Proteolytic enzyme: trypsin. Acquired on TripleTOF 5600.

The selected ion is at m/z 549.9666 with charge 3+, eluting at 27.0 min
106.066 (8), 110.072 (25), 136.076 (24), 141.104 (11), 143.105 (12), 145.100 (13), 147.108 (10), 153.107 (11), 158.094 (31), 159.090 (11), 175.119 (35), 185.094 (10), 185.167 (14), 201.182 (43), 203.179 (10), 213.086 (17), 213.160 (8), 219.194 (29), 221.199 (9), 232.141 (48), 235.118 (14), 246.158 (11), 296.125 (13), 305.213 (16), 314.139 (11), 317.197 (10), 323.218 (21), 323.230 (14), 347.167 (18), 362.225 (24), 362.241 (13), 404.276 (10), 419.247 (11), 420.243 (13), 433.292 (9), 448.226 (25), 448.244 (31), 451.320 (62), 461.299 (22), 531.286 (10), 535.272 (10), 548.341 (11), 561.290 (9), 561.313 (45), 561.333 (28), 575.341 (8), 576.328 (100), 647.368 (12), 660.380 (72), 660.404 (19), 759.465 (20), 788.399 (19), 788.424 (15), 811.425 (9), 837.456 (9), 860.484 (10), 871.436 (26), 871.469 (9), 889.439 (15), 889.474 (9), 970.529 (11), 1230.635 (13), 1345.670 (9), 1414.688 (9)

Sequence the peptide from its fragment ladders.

Precursor: m/z 549.9666; charge: 3+; neutral mass: 1646.878 Da.

y ladder (C-terminus first), start = water + proton (19.018):
y1 175.119: +156.101 = R
y2 246.158: +71.039 = A
y3 317.197: +71.039 = A
y4 448.226: +131.029 = M
y5 561.313: +113.087 = L/I
y6 660.380: +99.067 = V
y7 759.465: +99.085 = V
Intact peptide (MH+) less the final y ion: 888.42 = an unread stretch

b series, N-terminal residue first, counted from a proton (1.007):
b1 362.241: +361.234 = G with the terminal +304.21
b2 461.299: +99.058 = V
b3 576.328: +115.029 = D
b5 788.399: +212.071 = a gap consistent with D + P

Given the precursor mass, the b ion at 788.399 and the y ion at 759.465 break bonds that are 101.03 apart: T

Sequence with mass gaps: (itraq8)-GVD<gap 212.071>TVVLMAAR. L = Leu or Ile.

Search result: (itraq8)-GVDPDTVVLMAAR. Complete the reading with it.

- PD: calculated 212.080, observed 212.071
Whole peptide: calculated 1646.897 Da, measured 1646.878.

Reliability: 0.99
Peak labels:
* 158.094 = y1-NH3
* 175.119 = y1
* 246.158 = y2
* 305.213 = intact tag
* 317.197 = y3
* 362.241 = b1
* 448.226 = y4
* 461.299 = b2
* 548.341 = a3
* 561.313 = y5
* 576.328 = b3
* 660.380 = y6
* 759.465 = y7
* 788.399 = b5
* 871.436 = b6-H2O
* 889.474 = b6
* 970.529 = b7-H2O